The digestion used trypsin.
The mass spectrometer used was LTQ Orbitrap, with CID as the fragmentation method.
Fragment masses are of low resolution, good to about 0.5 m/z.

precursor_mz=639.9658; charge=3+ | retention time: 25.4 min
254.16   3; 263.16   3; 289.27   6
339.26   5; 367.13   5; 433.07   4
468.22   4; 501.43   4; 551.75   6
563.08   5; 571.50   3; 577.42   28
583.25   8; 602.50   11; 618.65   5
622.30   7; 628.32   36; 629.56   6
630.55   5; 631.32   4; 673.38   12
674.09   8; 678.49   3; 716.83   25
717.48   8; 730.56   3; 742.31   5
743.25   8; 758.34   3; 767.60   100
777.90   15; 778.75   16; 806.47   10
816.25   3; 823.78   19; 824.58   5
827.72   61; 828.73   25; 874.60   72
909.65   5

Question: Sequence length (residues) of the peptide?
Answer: 17 residues.

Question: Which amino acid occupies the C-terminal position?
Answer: Arginine, R.

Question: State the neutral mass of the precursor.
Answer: The calculation (m/z − 1.00728) × 3 returns 1916.876 Da.

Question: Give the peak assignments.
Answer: 767.60: y13²⁺, 874.60: y15²⁺, 577.42: y15-H2O³⁺, 716.83: y12²⁺, 823.78: y14²⁺, 673.38: y11²⁺, 602.50: y9²⁺, 806.47: b15-H2O²⁺, 583.25: y15³⁺, 289.27: y2, 551.75: y8²⁺, 468.22: b5-H2O, 254.16: b3-H2O, 816.25: b9

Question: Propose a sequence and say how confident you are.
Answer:
1) GITITSAATTC[Carbamidomethyl]HWNDNR [99%]

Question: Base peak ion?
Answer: What appears at m/z 767.60 is y13²⁺, namely the last 13 residues (TSAATTCHWNDNR), charge 2+.